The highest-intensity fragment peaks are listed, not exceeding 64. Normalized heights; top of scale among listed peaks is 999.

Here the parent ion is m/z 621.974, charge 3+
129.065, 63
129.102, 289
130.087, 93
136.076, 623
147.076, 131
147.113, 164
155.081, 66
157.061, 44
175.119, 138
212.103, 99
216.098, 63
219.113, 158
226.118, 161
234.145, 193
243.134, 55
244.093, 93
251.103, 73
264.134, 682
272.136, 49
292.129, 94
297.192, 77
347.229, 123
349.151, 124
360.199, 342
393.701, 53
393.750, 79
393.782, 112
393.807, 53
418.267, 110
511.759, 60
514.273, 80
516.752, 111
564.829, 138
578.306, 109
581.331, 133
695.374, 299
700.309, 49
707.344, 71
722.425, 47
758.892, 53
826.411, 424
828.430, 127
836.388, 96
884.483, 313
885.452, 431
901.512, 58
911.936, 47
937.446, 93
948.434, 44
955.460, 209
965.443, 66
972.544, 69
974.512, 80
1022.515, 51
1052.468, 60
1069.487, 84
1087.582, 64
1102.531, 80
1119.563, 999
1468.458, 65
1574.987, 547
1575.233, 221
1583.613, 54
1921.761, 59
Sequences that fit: {"[+57.0215]-AYGPGLEPHGNTVGNPAR": "85%"}
Mods: carbamidomethylation on the N-terminus; Calculated monoisotopic mass: 1862.9024 Da; Share of listed intensity explained: 37%; Bonds covered: 9 of 17; Protein's organism: Schistosoma mansoni; Measured neutral mass: 1862.900 Da
Peaks accounted for:
b1	129.07
imm(Y)	136.08
y1	175.12
internal GPG	212.10
a2	264.13
b2	292.13
b3	349.15
y10^2	511.76
y5	514.27
y8	828.43
y9	885.45
y10	1022.52
y11-NH3	1102.53
y11	1119.56

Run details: The origin of the sample is Schistosoma mansoni. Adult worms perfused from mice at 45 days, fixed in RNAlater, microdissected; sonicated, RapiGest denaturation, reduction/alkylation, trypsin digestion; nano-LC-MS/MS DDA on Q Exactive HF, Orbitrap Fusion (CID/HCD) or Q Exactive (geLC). Sample conditions: material: esophageal fragment; time: adult, 45 days after mouse infection. Proteolytic enzyme: trypsin.